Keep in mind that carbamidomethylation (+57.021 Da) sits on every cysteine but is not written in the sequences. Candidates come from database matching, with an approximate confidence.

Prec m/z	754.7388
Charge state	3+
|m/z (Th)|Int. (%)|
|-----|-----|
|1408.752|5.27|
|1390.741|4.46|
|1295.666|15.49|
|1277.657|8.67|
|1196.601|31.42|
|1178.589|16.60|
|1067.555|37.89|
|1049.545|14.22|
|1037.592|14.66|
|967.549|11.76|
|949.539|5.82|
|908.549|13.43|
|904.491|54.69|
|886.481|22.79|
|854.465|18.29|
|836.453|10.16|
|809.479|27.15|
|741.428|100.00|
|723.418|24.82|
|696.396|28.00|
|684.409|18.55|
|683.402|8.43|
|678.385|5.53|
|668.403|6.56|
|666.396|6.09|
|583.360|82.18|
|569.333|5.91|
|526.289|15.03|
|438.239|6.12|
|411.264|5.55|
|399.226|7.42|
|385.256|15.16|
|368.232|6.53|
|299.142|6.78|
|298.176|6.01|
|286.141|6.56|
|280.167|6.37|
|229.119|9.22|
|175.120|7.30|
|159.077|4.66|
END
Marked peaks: 175.120 = y1 +R, 385.256 = y3 +PL, 583.360 = y5 +PT, 684.409 = y6 +T, 741.428 = y7 +G, 904.491 = y8 +Y, 1067.555 = y9 +Y, 1196.601 = y10 +E, 1295.666 = y11 +V, 1408.752 = y12 +I, 159.077 = b2 +AS, 569.333 = b6, 854.465 = b9 +DGI, 967.549 = b10 +I, 368.232 = y3-NH3, 666.396 = y6-H2O, 723.418 = y7-H2O, 886.481 = y8-H2O, 1049.545 = y9-H2O, 1178.589 = y10-H2O, 1277.657 = y11-H2O, 1390.741 = y12-H2O, 438.239 = b5-H2O, 836.453 = b9-H2O, 949.539 = b10-H2O, 229.119 = int(LD), 280.167 = int(PSL-H2O), 286.141 = int(LDG), 298.176 = int(PSL), 399.226 = int(LLDG), 411.264 = int(PSLL), 526.289 = int(PSLLD)
Best hit: ASPSLLDGIIVEYYGTPTPLR
Conf.: 0.99
Modified residues: none
Calculated monoisotopic mass: 2261.1943 Da
Error: +0.1 ppm
Matched intensity: 84%
Backbone bonds with an ion: 12 of 20
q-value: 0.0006
Species: Enterobacter cloacae
Measured neutral mass: 2261.195 Da
Residues whose order the peaks leave open: A1-S2, P3-L6, D7-I9, P17-T18, P19-L20

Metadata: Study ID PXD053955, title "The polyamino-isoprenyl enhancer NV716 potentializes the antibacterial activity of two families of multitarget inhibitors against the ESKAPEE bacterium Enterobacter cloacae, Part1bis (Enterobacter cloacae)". Sample source (organism): Enterobacter cloacae. Digestion of the proteins employed trypsin. The experiment used Q Exactive Plus as its mass spectrometer. Where isotope peaks gave a fragment's charge, it was converted to its singly charged m/z.